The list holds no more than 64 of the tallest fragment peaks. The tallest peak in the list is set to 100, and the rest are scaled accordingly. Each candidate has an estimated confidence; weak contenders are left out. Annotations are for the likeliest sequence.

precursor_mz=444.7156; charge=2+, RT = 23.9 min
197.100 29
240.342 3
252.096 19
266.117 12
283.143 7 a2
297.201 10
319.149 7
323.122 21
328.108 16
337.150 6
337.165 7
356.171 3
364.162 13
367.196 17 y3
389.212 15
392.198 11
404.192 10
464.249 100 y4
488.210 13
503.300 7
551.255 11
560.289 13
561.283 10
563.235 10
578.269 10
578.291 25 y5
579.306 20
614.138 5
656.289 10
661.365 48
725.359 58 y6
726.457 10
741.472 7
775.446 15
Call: YFNPGYK (confidence 98%)
Formula: C44H57N9O11
Monoisotopic mass: 887.4178 Da
Mass error: -1.2 ppm
Share of listed intensity explained: 36%
Precursor neutral mass: 887.417 Da
Order taken from the database: G5-K7

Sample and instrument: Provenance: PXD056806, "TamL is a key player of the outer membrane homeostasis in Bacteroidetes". Source species: Flavobacterium johnsoniae. Digested with trypsin. Mass spectrometer used: timsTOF Pro.